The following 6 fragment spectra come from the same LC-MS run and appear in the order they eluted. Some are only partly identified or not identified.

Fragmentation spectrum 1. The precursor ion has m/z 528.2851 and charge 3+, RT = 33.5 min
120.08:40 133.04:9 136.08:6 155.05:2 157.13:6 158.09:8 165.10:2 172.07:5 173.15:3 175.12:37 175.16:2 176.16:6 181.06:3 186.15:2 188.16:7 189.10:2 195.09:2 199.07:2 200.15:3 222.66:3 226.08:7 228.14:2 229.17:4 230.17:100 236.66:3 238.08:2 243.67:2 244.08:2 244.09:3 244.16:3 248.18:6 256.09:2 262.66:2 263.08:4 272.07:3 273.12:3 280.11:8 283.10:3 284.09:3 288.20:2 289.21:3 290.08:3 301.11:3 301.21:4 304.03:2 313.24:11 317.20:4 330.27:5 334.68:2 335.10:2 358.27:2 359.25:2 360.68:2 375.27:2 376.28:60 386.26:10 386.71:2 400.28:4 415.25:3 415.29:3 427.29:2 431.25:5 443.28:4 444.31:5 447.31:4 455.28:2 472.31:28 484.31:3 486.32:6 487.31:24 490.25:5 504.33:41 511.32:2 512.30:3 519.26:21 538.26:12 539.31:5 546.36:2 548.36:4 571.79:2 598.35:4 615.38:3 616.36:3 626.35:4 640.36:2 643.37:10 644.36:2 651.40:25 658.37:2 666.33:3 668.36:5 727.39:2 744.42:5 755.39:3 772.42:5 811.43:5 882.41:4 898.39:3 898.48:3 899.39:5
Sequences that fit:
1. NK[TMT6plex]GNEC[Carbamidomethyl]FQK[TMT6plex]: confident
Modifications: a TMT 6/10/11-plex tag on K2, carbamidomethylation on C6 and a TMT 6/10/11-plex tag on K9 | Formula: C62[13C]8H113N17[15N]2O20S | Backbone bonds with an ion: 6 of 8
Fragment annotation: {"230.17": "whole tag", "376.28": "y1+", "504.33": "y2+", "120.08": "immonium F", "472.31": "b2+", "651.40": "y3+", "487.31": "y2-NH3+", "643.37": "b4+", "133.04": "immonium C(cam)", "486.32": "y2-H2O+", "744.42": "a5+", "772.42": "b5+", "811.43": "y4+", "444.31": "a2+", "626.35": "b4-NH3+", "301.11": "GNE internal", "283.10": "GNE-H2O internal", "244.16": "y2-NH3++", "615.38": "a4+", "236.66": "b2++", "755.39": "b5-NH3+", "512.30": "b3-NH3+", "455.28": "b2-NH3+", "658.37": "K[TMT6plex]GNE internal", "511.32": "b3-H2O+", "386.71": "b5++", "358.27": "y1-H2O+", "359.25": "y1-NH3+", "228.14": "b2-NH3++"}

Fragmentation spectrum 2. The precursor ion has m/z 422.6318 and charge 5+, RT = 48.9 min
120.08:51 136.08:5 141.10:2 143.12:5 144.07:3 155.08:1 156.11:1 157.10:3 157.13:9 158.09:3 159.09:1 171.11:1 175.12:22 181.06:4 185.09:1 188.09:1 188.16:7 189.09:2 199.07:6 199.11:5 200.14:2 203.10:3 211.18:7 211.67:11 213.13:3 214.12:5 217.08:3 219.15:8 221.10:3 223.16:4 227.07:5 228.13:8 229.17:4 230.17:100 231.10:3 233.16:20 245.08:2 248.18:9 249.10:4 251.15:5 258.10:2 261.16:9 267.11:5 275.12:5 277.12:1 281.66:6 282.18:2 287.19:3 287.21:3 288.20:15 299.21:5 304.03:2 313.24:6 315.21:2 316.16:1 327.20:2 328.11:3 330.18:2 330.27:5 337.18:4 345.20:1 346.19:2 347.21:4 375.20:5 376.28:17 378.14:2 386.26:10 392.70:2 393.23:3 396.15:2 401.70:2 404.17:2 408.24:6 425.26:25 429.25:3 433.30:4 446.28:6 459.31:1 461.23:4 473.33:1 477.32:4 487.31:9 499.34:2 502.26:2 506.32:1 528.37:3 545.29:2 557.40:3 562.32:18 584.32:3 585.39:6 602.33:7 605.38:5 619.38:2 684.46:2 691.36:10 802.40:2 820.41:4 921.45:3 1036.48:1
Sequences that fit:
1. IFVGGIK[TMT6plex]EDTEEHHLR: possible
2. LFVGGIK[TMT6plex]EDTEEHHLR: possible
Fragment annotation for the leading candidate: {"230.17": "whole tag", "120.08": "immonium F", "425.26": "y3+", "175.12": "y1+", "233.16": "a2+", "562.32": "y4+", "288.20": "y2+", "691.36": "y5+", "261.16": "b2+", "228.13": "GGI internal", "602.33": "K[TMT6plex]ED internal", "585.39": "GGIK[TMT6plex] internal", "408.24": "y3-NH3+", "281.66": "y4++", "214.12": "VGG internal", "820.41": "y6+", "337.18": "y5-H2O++", "461.23": "y7++", "213.13": "y3++", "158.09": "y1-NH3+", "584.32": "K[TMT6plex]ED-H2O internal", "528.37": "GIK[TMT6plex] internal", "921.45": "y7+", "404.17": "EHH internal", "401.70": "y6-H2O++", "802.40": "y6-H2O+", "378.14": "EEH-H2O internal", "396.15": "EEH internal", "545.29": "y4-NH3+", "327.20": "VGGI internal", "346.19": "y5++", "1036.48": "y8+"}

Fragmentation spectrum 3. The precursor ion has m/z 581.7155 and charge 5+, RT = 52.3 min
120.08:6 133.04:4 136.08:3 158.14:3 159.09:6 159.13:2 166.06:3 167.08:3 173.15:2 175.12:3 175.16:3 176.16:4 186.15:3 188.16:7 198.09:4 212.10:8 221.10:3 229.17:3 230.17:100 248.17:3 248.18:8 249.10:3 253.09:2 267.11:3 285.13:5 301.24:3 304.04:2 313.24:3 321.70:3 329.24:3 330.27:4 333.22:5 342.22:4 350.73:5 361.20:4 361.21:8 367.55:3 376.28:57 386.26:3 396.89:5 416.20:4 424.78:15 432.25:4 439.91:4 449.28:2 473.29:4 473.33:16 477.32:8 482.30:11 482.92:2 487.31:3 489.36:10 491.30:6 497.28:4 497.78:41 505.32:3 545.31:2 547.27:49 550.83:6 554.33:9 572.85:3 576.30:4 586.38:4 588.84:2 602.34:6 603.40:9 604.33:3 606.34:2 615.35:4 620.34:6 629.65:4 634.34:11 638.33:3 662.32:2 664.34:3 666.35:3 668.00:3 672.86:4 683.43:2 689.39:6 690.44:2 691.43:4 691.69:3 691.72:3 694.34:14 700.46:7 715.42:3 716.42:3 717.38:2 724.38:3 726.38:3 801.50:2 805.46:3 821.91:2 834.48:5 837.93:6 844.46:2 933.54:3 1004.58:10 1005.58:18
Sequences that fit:
1. [TMT6plex]-MADFHK[TMT6plex]EELDEHDK[TMT6plex]DK[TMT6plex] picked at isotope +1: confident
Modifications: a TMT 6/10/11-plex tag on the N-terminus, a TMT 6/10/11-plex tag on K6, a TMT 6/10/11-plex tag on K14 and a TMT 6/10/11-plex tag on K16 | Formula: C116[13C]16H207N27[15N]4O39S | Backbone bonds with an ion: 15 of 15
Fragment annotation: {"230.17": "whole tag", "376.28": "y1+", "547.27": "b3+", "424.78": "y3++", "694.34": "b4+", "482.30": "y4++", "361.21": "b1+", "120.08": "immonium F", "491.30": "y2+", "550.83": "y5++", "837.93": "b10++", "333.22": "a1+", "396.89": "b6+++", "473.29": "y2-H2O+", "615.35": "y6++", "672.86": "y7++", "416.20": "b5++", "432.25": "b2+", "439.91": "b7+++", "367.55": "y5+++", "666.35": "a4+", "691.72": "y11+++", "482.92": "b8+++", "606.34": "y6-H2O++"}

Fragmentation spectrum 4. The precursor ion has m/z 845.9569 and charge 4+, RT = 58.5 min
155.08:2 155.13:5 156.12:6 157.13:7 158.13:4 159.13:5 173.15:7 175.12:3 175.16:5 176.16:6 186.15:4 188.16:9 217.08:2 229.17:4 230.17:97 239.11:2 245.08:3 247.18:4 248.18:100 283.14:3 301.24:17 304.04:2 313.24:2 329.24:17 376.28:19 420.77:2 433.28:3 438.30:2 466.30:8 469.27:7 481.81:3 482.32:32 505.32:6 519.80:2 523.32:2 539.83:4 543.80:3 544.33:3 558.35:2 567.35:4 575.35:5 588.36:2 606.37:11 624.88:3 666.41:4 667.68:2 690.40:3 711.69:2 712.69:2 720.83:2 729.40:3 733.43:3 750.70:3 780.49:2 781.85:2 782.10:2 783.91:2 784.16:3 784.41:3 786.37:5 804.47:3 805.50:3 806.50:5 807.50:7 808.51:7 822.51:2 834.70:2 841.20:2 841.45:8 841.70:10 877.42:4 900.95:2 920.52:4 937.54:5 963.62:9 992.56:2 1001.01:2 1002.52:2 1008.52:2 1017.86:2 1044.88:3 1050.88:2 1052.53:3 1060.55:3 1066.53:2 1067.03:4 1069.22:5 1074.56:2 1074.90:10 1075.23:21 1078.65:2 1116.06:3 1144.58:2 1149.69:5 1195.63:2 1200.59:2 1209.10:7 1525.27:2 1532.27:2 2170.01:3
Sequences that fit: no peptide assigned

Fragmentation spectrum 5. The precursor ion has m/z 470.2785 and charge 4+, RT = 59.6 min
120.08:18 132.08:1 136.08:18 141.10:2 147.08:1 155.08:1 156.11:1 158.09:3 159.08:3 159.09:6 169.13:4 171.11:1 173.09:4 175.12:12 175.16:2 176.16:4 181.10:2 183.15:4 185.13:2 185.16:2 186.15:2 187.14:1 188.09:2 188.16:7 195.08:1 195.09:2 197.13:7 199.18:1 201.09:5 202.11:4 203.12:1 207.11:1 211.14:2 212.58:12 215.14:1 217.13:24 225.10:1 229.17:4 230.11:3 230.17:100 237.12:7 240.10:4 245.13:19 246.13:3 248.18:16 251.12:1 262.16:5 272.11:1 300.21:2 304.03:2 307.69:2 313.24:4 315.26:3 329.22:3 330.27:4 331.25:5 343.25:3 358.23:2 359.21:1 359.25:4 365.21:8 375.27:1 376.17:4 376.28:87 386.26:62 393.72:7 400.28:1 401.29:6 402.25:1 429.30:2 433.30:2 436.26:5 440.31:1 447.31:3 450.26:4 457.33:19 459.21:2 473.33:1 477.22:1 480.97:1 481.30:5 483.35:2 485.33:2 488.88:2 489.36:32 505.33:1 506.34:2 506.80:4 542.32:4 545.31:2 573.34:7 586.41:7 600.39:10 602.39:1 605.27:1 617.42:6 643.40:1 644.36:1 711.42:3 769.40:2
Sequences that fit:
1. VK[TMT6plex]PFMTGAAEQIK[TMT6plex]: possible
Fragment annotation: {"230.17": "whole tag", "376.28": "y1+", "489.36": "y2+", "457.33": "b2+", "120.08": "immonium F", "600.39": "y3-NH3+", "617.42": "y3+", "359.25": "y1-NH3+", "376.17": "PFM internal", "230.11": "TGA internal", "440.31": "b2-NH3+", "605.27": "PFMTGA internal", "477.22": "PFMT internal", "602.39": "K[TMT6plex]PF internal"}

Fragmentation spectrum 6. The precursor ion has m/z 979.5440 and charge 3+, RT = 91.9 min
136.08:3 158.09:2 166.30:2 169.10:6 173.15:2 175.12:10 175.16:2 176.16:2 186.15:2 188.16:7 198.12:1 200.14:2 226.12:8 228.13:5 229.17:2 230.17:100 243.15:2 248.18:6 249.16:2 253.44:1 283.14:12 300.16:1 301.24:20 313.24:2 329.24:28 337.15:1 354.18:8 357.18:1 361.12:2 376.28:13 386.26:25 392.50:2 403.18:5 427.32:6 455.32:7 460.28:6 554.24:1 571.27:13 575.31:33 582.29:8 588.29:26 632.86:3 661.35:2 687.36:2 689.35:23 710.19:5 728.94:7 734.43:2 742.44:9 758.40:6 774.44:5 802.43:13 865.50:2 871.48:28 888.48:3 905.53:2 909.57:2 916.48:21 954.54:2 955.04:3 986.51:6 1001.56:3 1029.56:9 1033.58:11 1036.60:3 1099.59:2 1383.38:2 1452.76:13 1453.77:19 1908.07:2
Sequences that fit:
1. [TMT6plex]-VMDNLNLPK[TMT6plex]PQQ[Deamidated]IDIAVPANMR: possible
2. [TMT6plex]-VMDNLNLPK[TMT6plex]PQ[Deamidated]QIDIAVPANMR: possible
3. [TMT6plex]-VMDNLNLPK[TMT6plex]PQQIDIAVPANMR picked at isotope +1: unlikely
Fragment annotation for the leading candidate: {"230.17": "whole tag", "575.31": "b3+", "329.24": "b1+", "871.48": "y8+", "588.29": "y5+", "689.35": "b4+", "916.48": "b6+", "301.24": "a1+", "571.27": "y5-NH3+", "802.43": "b5+", "283.14": "PAN internal", "175.12": "y1+", "1029.56": "b7+", "742.44": "b9++", "226.12": "PQ internal", "455.32": "PK[TMT6plex] internal", "986.51": "y9+", "427.32": "PK[TMT6plex]-CO internal", "169.10": "PA internal", "460.28": "b2+", "758.40": "y7+", "774.44": "a5+", "403.18": "y3-NH3+", "228.13": "NL internal", "955.04": "y15++ 13C", "1001.56": "a7+", "888.48": "a6+", "661.35": "a4+", "1908.07": "y15+", "687.36": "y6+", "158.09": "y1-NH3+", "1099.59": "y10+", "200.14": "NL-CO internal", "954.54": "y15++", "361.12": "MDN internal", "198.12": "PQ-CO internal", "300.16": "DIA internal"}

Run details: This sample is of Mus musculus origin. Recorded for this sample: material: liver. Digest: trypsin. MS/MS acquired on Q Exactive HF.